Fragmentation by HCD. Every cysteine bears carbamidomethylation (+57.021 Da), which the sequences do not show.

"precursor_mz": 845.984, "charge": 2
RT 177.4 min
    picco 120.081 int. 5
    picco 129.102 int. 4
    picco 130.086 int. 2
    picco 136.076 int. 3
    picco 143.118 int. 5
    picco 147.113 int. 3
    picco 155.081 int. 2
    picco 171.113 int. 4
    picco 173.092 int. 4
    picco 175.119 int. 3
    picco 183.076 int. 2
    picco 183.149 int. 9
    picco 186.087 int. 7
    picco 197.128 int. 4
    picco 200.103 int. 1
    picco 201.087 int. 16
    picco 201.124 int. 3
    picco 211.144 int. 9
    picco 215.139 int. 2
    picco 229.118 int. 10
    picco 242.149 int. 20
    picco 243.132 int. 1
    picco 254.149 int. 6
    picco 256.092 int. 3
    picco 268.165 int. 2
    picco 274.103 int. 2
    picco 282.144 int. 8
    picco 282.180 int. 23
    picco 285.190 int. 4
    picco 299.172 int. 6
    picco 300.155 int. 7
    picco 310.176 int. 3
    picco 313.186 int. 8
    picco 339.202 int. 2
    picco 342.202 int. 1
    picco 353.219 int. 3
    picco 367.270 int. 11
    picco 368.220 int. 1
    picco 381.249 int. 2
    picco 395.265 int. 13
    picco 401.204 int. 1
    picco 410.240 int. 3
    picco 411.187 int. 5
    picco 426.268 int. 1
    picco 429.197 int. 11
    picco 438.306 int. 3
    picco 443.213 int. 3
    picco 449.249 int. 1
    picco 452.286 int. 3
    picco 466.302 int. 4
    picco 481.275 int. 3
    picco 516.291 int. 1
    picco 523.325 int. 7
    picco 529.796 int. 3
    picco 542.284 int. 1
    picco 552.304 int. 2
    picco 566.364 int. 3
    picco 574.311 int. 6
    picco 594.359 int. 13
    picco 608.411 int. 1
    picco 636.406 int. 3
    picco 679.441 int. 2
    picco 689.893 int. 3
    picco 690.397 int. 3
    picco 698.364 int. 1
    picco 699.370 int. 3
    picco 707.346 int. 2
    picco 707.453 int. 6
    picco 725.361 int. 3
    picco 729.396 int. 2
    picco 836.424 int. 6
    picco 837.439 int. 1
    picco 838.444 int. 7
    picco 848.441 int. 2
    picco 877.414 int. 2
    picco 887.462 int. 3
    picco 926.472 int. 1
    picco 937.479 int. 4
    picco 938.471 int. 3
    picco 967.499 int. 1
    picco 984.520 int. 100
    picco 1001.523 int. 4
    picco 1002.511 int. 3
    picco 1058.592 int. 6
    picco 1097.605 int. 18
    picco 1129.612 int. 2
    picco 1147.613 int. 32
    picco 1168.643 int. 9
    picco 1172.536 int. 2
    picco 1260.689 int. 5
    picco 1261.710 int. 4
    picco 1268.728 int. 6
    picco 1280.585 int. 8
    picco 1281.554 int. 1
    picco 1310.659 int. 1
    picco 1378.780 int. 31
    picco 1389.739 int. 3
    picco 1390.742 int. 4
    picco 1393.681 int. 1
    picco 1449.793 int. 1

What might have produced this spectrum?
GALAPLAIPSAAAAAAAAGR
Assignment confidence: very strong, 99%
Next best: none found

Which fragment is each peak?
175.119 is y1, 200.103 is int. AAG, 242.149 is b3, 282.180 is int. LAP, 285.190 is a4, 313.186 is b4, 353.219 is int. ALAP, 395.265 is int. LAPL, 410.240 is b5, 516.291 is y6, 523.325 is b6, 566.364 is a7, 594.359 is b7, 689.893 is y16^2+, 690.397 is y16^2+ iso1, 729.396 is y9, 887.462 is y11, 967.499 is y12-17, 984.520 is y12, 1097.605 is y13, 1168.643 is y14, 1378.780 is y16

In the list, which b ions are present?
b3, b4, b5, b6 and b7.

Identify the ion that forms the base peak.
At m/z 984.520 the ion is y12, which denotes the last 12 residues (PSAAAAAAAAGR), charge 1+.

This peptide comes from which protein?
Polypyrimidine tract-binding protein 1 (PTBP1, P26599), residues 332 to 351.